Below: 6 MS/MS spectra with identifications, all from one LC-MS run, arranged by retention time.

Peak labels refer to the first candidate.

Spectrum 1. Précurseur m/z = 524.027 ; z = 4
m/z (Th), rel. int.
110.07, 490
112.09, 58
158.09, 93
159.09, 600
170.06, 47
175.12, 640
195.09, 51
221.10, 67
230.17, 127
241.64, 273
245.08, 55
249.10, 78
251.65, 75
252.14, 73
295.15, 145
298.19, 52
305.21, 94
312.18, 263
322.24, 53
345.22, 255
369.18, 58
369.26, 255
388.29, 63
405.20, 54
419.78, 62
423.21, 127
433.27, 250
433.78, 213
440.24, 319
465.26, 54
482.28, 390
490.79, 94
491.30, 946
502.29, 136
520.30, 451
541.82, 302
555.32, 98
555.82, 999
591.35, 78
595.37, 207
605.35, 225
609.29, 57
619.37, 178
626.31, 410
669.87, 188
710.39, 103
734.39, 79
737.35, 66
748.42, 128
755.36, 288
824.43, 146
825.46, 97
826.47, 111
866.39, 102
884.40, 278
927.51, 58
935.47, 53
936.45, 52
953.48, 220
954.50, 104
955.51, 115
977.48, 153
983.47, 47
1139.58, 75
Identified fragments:
- 110.07: imm. H
- 112.09: imm. R-NH3
- 158.09: y1-NH3
- 159.09: imm. W
- 175.12: y1
- 245.08: internal ED
- 295.15: y2-NH3
- 305.21: cleaved tag
- 312.18: y2
- 369.18: y5-H2O++
- 369.26: b1++
- 423.21: y3-NH3
- 433.78: b2++
- 440.24: y3
- 491.30: b3++
- 555.82: b4++
- 605.35: b5++
- 609.29: y4-NH3
- 626.31: y4
- 669.87: b6++
- 734.39: b7++
- 737.35: y5-H2O
- 755.36: y5
- 866.39: y6-H2O
- 884.40: y6
- 983.47: y7
Assignment: (tmtpro)-K(tmtpro)EDEVEEWQHR
Estimated probability: 0.99
Monoisotopic mass: 2092.0835 Da | Explained intensity: 59% | Bonds covered: 10 of 10

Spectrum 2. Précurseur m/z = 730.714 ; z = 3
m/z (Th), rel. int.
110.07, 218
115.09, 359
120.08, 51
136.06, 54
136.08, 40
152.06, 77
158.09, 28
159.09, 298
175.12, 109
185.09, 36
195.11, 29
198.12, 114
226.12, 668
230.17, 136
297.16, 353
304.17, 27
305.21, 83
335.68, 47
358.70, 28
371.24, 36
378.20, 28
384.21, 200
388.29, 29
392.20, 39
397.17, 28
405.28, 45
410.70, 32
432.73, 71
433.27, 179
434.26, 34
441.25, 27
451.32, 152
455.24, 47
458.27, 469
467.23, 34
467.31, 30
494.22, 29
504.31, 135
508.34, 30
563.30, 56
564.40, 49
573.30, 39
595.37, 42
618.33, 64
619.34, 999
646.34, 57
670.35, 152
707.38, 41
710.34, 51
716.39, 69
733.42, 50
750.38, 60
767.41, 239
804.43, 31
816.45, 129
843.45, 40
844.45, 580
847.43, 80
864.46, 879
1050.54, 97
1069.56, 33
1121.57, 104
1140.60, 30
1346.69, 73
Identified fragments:
- 158.09: y1-NH3
- 159.09: imm. W
- 175.12: y1
- 185.09: internal SP
- 195.11: internal PP
- 198.12: internal PQ-CO
- 226.12: internal PQ
- 297.16: internal PQA
- 305.21: cleaved tag
- 335.68: y6++
- 371.24: y3
- 384.21: y7++
- 397.17: internal PPDS
- 405.28: a1
- 432.73: y8++
- 433.27: b1
- 441.25: y4-NH3
- 458.27: y4
- 494.22: internal PPPDS
- 504.31: b2
- 573.30: y5
- 619.34: b3
- 670.35: y6
- 716.39: b4
- 750.38: y7-NH3
- 767.41: y7
- 816.45: a5
- 844.45: b5
- 847.43: y8-NH3
- 864.46: y8
- 1050.54: y9
- 1069.56: b7
- 1121.57: y10
- 1140.60: b8
- 1346.69: y12
Assignment: (tmtpro)-QADPQPQAWPPPDSPVR
Estimated probability: 0.99
Monoisotopic mass: 2189.1190 Da | Explained intensity: 77% | Bonds covered: 14 of 16

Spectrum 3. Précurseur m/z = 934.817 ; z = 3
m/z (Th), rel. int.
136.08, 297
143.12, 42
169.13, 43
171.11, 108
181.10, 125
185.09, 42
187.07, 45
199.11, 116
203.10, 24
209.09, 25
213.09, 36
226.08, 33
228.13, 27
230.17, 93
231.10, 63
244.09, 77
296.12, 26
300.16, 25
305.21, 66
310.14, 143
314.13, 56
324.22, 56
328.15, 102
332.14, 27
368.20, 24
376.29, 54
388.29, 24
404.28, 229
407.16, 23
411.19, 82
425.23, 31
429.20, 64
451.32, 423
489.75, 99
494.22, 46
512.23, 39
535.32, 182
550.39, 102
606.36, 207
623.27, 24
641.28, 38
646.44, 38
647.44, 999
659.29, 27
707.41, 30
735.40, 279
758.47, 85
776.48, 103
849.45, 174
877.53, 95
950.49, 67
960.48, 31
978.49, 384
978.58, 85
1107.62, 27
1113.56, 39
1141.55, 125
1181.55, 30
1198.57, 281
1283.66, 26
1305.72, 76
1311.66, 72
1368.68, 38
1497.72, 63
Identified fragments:
- 136.08: imm. Y
- 143.12: internal GI-CO
- 171.11: internal GI
- 181.10: internal PT-H2O
- 185.09: internal TT-H2O
- 187.07: internal GE
- 199.11: internal PT
- 203.10: internal TT
- 213.09: internal TE-H2O
- 226.08: internal EN-H2O
- 228.13: internal GIG
- 231.10: internal TE
- 244.09: internal EN
- 300.16: internal IGE
- 305.21: cleaved tag
- 310.14: internal EPT-H2O
- 314.13: internal TET-H2O
- 324.22: y3++
- 328.15: internal EPT
- 332.14: internal TET
- 376.29: a1
- 404.28: b1
- 407.16: internal NEY
- 429.20: internal PTET
- 451.32: y1
- 535.32: b2
- 550.39: y2
- 606.36: b3
- 647.44: y3
- 659.29: internal PTETTE
- 707.41: a4
- 735.40: b4
- 758.47: y4-H2O
- 776.48: y4
- 849.45: b5
- 877.53: y5
- 950.49: a6
- 960.48: b6-H2O
- 978.49: b6
- 978.58: y6
- 1107.62: y7
- 1113.56: a7
- 1141.55: b7
- 1181.55: b8-NH3
- 1198.57: b8
- 1283.66: a9
- 1305.72: y9
- 1311.66: b9
- 1368.68: b10
- 1497.72: b11
Assignment: (tmtpro)-VMAENEYGIGEPTETTEPVK(tmtpro)
Estimated probability: 0.99
Monoisotopic mass: 2801.4290 Da | Explained intensity: 90% | Bonds covered: 18 of 19

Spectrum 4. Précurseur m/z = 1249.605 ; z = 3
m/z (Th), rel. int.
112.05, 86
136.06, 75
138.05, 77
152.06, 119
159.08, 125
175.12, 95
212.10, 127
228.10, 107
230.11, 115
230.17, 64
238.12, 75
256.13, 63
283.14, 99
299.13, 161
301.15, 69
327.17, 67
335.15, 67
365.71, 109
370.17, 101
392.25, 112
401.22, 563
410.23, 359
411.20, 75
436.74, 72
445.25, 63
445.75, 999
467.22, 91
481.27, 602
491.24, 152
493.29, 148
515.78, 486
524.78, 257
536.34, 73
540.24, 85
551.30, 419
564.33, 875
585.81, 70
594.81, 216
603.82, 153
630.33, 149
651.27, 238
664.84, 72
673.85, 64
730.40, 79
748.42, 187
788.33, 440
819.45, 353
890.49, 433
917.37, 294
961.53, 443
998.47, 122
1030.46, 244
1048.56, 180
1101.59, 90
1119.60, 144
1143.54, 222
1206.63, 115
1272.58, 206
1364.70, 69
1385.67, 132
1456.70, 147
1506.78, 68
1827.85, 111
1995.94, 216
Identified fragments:
- 159.08: internal SA
- 175.12: y1
- 212.10: internal SAA-H2O
- 230.11: internal SAA
- 238.12: internal APS-H2O
- 256.13: internal APS
- 283.14: internal PAGG
- 301.15: internal SAAA
- 327.17: internal APSA
- 335.15: y2
- 392.25: b1
- 411.20: internal PAGGGA
- 491.24: y4
- 493.29: b2
- 536.34: a3
- 564.33: b3
- 651.27: y5
- 730.40: b5-H2O
- 748.42: b5
- 788.33: y6
- 819.45: b6
- 890.49: b7
- 917.37: y7
- 961.53: b8
- 998.47: y19++
- 1030.46: y8
- 1048.56: b9
- 1101.59: b10-H2O
- 1119.60: b10
- 1143.54: y9
- 1206.63: b11
- 1272.58: y10
- 1364.70: b13
- 1385.67: y11
- 1456.70: y12
- 1506.78: b15
- 1827.85: y17
- 1995.94: y19
Assignment: (tmtpro)-STAPSAAASASASAAASSPAGGGAEALELLEHC(cam)GVC(cam)R
Estimated probability: 0.99
Monoisotopic mass: 3745.7960 Da | Explained intensity: 55% | Bonds covered: 25 of 36

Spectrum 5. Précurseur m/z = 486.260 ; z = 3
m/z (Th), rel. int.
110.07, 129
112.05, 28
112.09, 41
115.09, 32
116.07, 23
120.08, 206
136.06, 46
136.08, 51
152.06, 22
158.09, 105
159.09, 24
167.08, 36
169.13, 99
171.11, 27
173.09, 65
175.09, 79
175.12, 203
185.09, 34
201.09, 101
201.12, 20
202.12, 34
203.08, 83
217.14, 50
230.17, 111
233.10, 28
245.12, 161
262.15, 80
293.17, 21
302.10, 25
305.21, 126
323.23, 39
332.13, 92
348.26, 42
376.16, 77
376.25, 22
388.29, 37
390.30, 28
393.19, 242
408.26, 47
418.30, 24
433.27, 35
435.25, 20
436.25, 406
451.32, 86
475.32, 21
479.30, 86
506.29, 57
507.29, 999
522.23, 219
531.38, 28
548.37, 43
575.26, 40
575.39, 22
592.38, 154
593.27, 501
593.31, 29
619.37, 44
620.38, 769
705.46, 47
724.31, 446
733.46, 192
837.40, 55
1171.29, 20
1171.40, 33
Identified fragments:
- 112.09: imm. R-NH3
- 158.09: y1-NH3
- 173.09: internal AE-CO
- 175.09: internal MA-CO
- 175.12: y1
- 201.09: internal AE
- 203.08: internal MA
- 245.12: y2-NH3
- 262.15: y2
- 305.21: cleaved tag
- 332.13: internal MAE
- 376.16: y3-NH3
- 393.19: y3
- 408.26: a1
- 436.25: b1
- 479.30: a2
- 507.29: b2
- 522.23: y4
- 575.26: y5-H2O
- 592.38: a3
- 593.27: y5
- 620.38: b3
- 705.46: a4
- 724.31: y6
- 733.46: b4
- 837.40: y7
Assignment: (tmtpro)-MALLMAEMSR
Estimated probability: 0.99
Monoisotopic mass: 1455.7573 Da | Explained intensity: 76% | Bonds covered: 9 of 9

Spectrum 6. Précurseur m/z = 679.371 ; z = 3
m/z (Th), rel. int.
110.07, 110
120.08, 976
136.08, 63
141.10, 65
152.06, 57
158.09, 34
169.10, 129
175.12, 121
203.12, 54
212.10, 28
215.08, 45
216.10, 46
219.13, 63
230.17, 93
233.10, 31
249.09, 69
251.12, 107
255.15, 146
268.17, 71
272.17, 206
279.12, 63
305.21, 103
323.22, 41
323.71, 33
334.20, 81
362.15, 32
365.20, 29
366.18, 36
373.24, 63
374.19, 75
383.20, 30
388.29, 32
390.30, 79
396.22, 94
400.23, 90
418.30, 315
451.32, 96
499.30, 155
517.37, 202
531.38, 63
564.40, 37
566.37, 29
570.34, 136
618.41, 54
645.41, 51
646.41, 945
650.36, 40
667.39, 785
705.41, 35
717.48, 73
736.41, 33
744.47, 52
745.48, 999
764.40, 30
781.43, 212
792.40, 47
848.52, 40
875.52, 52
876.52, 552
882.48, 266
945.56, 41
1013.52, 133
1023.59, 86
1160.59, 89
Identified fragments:
- 120.08: imm. F
- 141.10: internal PA-CO
- 158.09: y1-NH3
- 169.10: internal PA
- 175.12: y1
- 212.10: internal NP
- 215.08: internal MT-H2O
- 216.10: internal TN
- 233.10: internal MT
- 251.12: internal MF-CO
- 255.15: y2-NH3
- 268.17: internal PAV
- 272.17: y2
- 279.12: internal MF
- 305.21: cleaved tag
- 334.20: y6++
- 383.20: y3-NH3
- 390.30: a1
- 396.22: internal PAVQ
- 400.23: y3
- 418.30: b1
- 499.30: y4
- 517.37: b2
- 570.34: y5
- 618.41: a3
- 646.41: b3
- 650.36: y6-NH3
- 667.39: y6
- 717.48: a4
- 745.48: b4
- 764.40: y7-NH3
- 781.43: y7
- 848.52: a5
- 876.52: b5
- 882.48: y8
- 1013.52: y9
- 1023.59: b6
- 1160.59: y10
Assignment: (tmtpro)-LVEVMFMTNPAVQPR
Estimated probability: 0.99
Monoisotopic mass: 2035.0919 Da | Explained intensity: 85% | Bonds covered: 14 of 14

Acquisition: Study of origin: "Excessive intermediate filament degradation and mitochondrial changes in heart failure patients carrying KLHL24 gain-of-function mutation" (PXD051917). The sample is from Homo sapiens. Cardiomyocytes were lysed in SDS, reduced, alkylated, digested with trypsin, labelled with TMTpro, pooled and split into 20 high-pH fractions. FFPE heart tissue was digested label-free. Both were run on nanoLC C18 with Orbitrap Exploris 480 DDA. Proteins were proteolysed with trypsin. Spectra were acquired by HCD fragmentation; the instrument was Orbitrap Exploris 480.